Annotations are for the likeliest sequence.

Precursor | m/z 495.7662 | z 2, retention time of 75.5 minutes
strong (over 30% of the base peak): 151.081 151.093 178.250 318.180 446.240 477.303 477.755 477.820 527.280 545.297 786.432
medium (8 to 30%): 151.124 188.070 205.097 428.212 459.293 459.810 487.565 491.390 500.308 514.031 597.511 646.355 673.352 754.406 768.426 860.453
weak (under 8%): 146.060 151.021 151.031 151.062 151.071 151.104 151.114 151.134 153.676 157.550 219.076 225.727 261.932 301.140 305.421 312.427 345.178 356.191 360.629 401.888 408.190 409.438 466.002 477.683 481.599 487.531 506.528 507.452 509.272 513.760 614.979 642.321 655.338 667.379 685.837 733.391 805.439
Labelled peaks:
545.297	b6
446.240	y3
318.180	y2
786.432	b8
527.280	b6-H2O
205.097	y1
673.352	b7
428.212	b5-H2O
768.426	b8-H2O
646.355	y5
655.338	b7-H2O
733.391	y6
345.178	b4
Leading candidate: ASVSTVQLW
Reliability: near certain
Mods: none | Calculated mass: 989.5182 Da | Error: -0.4 ppm | Backbone bonds with an ion: 5 of 8 | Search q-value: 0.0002 | From protein: Huntingtin (HTT, P42858) | Location: 1664-1672 | Order not shown by the fragments: A1-V3, T5-V6

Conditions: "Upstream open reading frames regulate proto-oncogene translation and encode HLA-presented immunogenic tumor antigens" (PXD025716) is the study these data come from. Organism: Homo sapiens. HLA class I immunoaffinity purification with pan-HLA antibody W6/32 from CD34-enriched progenitor cells; peptides separated on 25 cm PepMap nano-LC column, 90 min gradient, Orbitrap Fusion Lumos, data-dependent top-speed CID, m/z 400–650. No protease was added before measurement. Fragmentation used: CID.